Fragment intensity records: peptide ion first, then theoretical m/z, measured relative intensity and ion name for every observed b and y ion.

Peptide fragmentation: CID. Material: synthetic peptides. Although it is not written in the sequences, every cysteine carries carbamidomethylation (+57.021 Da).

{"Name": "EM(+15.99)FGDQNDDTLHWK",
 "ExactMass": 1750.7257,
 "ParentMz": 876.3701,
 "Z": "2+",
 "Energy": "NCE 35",
 "peakList": {"277.085": [3.3, "b2"], "333.192": [37.5, "y2"], "424.154": [2.8, "b3"], "457.722": [0.4, "y7(2+)"], "470.251": [39.2, "y3"], "481.175": [0.9, "b4"], "583.335": [15.5, "y4"], "596.202": [8.2, "b5"], "636.286": [7.0, "y10(2+)"], "664.797": [18.0, "y11(2+)"], "684.383": [49.6, "y5"], "710.278": [3.2, "b12(2+)"], "724.261": [4.9, "b6"], "738.331": [100.0, "y12(2+)"], "799.410": [45.7, "y6"], "803.317": [9.1, "b13(2+)"], "811.849": [13.2, "y13(2+)"], "838.304": [4.6, "b7"], "914.437": [26.4, "y7"], "953.331": [10.2, "b8"], "1028.480": [49.3, "y8"], "1068.357": [11.1, "b9"], "1156.538": [54.8, "y9"], "1169.405": [2.3, "b10"], "1271.565": [16.5, "y10"], "1282.489": [8.3, "b11"], "1328.587": [29.2, "y11"], "1419.548": [28.9, "b12"], "1475.655": [29.5, "y12"], "1605.627": [7.2, "b13"], "1622.690": [0.1, "y13"]}}

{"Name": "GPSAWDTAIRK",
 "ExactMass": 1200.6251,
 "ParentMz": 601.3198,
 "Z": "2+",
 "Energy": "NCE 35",
 "peakList": {"242.114": [6.6, "b3"], "294.695": [0.6, "y5(2+)"], "303.214": [14.2, "y2"], "313.151": [10.3, "b4"], "352.208": [1.2, "y6(2+)"], "416.298": [10.5, "y3"], "445.248": [9.1, "y7(2+)"], "487.335": [17.7, "y4"], "499.230": [16.1, "b5"], "524.283": [20.6, "y9(2+)"], "528.267": [12.3, "b10(2+)"], "572.809": [18.3, "y10(2+)"], "588.383": [100.0, "y5"], "614.257": [28.8, "b6"], "703.410": [95.2, "y6"], "715.305": [4.7, "b7"], "786.342": [4.1, "b8"], "889.489": [91.9, "y7"], "899.426": [5.3, "b9"], "960.526": [29.1, "y8"], "1047.558": [23.8, "y9"], "1055.527": [13.7, "b10"], "1144.611": [0.1, "y10"]}}

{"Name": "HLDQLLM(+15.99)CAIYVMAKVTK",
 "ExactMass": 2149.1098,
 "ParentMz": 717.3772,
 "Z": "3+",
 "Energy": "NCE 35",
 "peakList": {"238.166": [1.6, "y4(2+)"], "248.160": [3.1, "y2"], "251.150": [13.5, "b2"], "304.164": [1.5, "b5(2+)"], "339.204": [2.0, "y6(2+)"], "347.229": [9.0, "y3"], "360.706": [7.1, "b6(2+)"], "366.177": [4.6, "b3"], "434.223": [13.6, "b7(2+)"], "470.270": [14.1, "y8(2+)"], "475.324": [9.6, "y4"], "494.236": [11.5, "b4"], "514.239": [11.0, "b8(2+)"], "526.812": [9.9, "y9(2+)"], "546.361": [21.3, "y5"], "549.757": [23.0, "b9(2+)"], "562.331": [6.4, "y10(2+)"], "606.299": [21.4, "b10(2+)"], "607.320": [33.3, "b5"], "642.346": [19.7, "y11(2+)"], "677.401": [51.7, "y6"], "687.831": [31.1, "b11(2+)"], "720.404": [9.8, "b6"], "737.365": [7.3, "b12(2+)"], "772.406": [18.8, "y13(2+)"], "776.470": [43.0, "y7"], "802.885": [6.9, "b13(2+)"], "828.948": [10.2, "y14(2+)"], "838.404": [10.9, "b14(2+)"], "867.439": [17.1, "b7"], "892.977": [14.6, "y15(2+)"], "902.451": [6.5, "b15(2+)"], "939.533": [76.6, "y8"], "950.491": [100.0, "y16(2+)"], "951.986": [26.5, "b16(2+)"], "1002.509": [9.5, "b17(2+)"], "1007.033": [16.0, "y17(2+)"], "1027.470": [6.1, "b8"], "1052.617": [25.2, "y9"], "1098.507": [23.2, "b9"], "1123.654": [7.7, "y10"], "1211.591": [15.2, "b10"], "1283.685": [5.0, "y11"], "1374.654": [2.9, "b11"], "1430.720": [2.0, "y12"], "1473.723": [2.5, "b12"], "1543.804": [0.4, "y13"], "1604.763": [0.2, "b13"], "1675.800": [0.5, "b14"]}}

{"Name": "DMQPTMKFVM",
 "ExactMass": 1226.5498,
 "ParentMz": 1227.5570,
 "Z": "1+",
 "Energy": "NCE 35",
 "peakList": {"375.133": [1.8, "b3"], "396.195": [0.4, "y3"], "472.186": [0.6, "b4"], "524.290": [9.3, "y4"], "573.234": [2.4, "b5"], "655.331": [5.0, "y5"], "704.274": [70.8, "b6"], "756.378": [0.7, "y6"], "832.369": [9.8, "b7"], "853.431": [32.4, "y7"], "979.438": [71.4, "b8"], "981.490": [2.2, "y8"], "1078.506": [100.0, "b9"], "1112.530": [20.5, "y9"]}}